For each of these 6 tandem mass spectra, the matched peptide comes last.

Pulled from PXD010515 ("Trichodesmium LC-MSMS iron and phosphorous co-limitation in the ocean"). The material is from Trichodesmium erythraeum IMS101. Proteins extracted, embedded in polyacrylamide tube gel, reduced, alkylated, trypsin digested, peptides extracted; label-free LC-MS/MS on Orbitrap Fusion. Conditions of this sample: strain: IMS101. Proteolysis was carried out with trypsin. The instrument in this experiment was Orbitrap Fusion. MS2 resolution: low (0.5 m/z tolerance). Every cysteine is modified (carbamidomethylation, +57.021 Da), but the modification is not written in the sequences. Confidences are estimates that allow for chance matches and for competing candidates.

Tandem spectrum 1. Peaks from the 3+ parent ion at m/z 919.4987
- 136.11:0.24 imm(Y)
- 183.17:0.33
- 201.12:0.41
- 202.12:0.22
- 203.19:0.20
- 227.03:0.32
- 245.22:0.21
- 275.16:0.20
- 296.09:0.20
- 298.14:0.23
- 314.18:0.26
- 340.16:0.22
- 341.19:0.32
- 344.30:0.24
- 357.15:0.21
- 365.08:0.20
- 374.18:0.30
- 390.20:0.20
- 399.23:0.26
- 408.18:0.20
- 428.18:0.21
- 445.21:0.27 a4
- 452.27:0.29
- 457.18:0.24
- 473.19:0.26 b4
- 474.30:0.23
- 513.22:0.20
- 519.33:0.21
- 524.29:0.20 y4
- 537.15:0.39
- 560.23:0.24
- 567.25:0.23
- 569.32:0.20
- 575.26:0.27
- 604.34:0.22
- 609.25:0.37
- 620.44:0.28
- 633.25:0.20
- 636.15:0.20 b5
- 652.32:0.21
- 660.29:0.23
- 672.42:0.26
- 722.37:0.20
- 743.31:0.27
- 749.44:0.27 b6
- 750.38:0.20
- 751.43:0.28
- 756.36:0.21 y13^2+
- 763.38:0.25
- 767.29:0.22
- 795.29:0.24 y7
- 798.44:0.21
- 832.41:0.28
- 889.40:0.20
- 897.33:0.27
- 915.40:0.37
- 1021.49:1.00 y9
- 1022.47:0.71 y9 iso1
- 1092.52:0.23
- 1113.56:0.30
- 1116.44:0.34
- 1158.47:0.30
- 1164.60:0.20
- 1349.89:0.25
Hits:
1. MVIEYLLQGTPLYITPEASLYTLK (prob. 0.90)

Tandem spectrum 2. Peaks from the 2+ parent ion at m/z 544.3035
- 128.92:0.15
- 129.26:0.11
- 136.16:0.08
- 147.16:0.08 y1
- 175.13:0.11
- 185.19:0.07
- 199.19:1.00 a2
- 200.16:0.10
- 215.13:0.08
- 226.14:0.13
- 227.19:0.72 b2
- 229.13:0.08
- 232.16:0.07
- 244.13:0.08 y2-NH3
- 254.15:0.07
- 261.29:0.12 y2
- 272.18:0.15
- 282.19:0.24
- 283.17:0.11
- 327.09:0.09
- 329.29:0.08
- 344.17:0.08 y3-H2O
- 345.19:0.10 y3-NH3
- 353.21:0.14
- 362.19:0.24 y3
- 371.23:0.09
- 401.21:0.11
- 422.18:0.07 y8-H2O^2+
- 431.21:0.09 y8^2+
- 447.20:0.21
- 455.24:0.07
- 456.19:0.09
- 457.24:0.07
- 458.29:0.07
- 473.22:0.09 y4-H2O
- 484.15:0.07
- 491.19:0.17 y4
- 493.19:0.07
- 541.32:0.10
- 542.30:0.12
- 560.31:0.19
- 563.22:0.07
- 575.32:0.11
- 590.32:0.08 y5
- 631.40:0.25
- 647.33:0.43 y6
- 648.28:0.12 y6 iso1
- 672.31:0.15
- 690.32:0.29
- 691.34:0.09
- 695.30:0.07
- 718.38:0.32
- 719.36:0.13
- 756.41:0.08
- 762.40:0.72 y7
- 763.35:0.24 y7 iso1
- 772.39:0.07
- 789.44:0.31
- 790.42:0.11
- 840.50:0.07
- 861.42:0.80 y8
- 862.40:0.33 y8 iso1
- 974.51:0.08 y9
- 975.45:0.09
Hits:
1. LLVDGVETNK (prob. 0.99)

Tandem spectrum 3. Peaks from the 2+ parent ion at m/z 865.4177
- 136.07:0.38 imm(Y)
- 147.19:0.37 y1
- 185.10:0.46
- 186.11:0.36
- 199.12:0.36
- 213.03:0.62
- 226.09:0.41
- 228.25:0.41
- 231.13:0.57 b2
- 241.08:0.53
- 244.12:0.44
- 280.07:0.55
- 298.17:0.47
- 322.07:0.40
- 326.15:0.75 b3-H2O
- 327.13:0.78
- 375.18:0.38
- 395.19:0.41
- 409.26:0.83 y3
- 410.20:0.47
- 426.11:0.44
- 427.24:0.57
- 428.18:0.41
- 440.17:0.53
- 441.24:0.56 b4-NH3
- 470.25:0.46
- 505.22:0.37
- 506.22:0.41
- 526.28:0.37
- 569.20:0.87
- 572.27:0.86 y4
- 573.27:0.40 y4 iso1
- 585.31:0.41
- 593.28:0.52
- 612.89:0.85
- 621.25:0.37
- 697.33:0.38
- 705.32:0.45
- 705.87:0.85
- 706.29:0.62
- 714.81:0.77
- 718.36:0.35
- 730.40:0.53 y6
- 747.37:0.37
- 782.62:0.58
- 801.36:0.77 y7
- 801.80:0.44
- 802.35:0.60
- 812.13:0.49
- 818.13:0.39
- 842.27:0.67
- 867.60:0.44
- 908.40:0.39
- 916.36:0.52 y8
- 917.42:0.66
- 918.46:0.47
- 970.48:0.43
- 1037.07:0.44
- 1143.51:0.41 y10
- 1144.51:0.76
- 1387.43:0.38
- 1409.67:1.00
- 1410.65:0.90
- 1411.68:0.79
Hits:
1. ETINENLDAGTYYVK (prob. 0.99)

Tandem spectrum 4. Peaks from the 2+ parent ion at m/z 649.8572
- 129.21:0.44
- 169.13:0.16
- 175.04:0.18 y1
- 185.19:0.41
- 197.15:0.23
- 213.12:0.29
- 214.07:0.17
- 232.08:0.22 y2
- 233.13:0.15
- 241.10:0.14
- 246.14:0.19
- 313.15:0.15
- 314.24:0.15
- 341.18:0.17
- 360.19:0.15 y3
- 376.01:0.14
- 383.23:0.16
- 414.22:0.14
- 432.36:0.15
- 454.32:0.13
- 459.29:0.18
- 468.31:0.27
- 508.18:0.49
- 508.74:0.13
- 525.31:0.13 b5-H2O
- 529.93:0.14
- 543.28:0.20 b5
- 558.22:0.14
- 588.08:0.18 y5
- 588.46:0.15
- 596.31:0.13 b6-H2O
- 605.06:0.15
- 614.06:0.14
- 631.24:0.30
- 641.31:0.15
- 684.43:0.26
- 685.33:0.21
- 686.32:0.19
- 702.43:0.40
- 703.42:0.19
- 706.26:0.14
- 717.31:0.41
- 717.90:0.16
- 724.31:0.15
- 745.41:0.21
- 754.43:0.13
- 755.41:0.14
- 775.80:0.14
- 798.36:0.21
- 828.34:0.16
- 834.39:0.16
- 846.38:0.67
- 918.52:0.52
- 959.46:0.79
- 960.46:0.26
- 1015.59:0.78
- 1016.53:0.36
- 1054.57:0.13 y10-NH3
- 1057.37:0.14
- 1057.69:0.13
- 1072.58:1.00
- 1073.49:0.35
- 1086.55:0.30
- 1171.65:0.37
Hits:
1. QVTVDAPDIKGR (prob. 0.90)

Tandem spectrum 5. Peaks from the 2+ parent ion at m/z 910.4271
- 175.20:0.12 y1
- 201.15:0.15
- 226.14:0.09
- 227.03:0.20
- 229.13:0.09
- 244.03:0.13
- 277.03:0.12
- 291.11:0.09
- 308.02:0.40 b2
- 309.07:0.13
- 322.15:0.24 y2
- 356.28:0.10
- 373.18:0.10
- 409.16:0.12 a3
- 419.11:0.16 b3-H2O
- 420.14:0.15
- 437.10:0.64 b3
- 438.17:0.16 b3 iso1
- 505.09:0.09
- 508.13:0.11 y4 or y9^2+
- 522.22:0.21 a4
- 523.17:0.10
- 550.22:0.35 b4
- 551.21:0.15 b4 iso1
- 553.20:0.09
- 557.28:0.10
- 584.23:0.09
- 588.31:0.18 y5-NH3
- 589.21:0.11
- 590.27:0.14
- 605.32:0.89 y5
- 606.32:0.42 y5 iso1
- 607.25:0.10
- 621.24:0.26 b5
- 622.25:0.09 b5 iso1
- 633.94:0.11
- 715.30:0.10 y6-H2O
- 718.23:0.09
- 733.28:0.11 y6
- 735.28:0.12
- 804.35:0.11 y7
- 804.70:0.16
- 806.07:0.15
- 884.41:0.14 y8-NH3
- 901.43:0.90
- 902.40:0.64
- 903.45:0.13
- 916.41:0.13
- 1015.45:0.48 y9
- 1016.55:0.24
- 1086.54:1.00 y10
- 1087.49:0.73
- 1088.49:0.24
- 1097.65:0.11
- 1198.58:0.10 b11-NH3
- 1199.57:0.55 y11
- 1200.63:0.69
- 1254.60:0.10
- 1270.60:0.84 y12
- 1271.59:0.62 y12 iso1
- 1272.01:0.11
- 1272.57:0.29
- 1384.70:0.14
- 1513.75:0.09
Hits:
1. CM[Oxidation]EIAIANPAQPGEFR (prob. 0.99)

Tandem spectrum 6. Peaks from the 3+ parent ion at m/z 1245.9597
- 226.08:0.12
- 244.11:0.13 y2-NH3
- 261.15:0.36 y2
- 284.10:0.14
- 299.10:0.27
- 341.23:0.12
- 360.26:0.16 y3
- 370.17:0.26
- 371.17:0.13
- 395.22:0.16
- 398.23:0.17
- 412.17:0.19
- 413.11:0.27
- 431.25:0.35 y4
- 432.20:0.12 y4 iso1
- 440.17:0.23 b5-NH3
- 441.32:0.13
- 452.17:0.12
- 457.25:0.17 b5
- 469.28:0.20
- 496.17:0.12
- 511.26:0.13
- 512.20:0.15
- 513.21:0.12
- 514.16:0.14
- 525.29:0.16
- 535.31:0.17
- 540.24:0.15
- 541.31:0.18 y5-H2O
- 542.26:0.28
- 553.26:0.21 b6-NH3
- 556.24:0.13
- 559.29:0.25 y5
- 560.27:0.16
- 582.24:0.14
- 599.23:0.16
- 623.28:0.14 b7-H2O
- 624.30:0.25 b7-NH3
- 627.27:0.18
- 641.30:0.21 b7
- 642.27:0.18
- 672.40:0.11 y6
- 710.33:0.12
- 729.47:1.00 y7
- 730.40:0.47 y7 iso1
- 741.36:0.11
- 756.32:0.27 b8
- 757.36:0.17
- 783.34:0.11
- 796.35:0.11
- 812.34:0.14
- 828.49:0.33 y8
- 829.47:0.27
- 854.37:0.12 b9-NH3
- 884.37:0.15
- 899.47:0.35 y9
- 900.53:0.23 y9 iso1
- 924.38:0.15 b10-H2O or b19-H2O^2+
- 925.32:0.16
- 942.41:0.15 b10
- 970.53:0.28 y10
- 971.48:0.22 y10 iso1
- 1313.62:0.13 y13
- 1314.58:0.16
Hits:
1. GATNLLADDAPSLPEGETLEQQTADDLAAVGIQAVNK (prob. 0.90)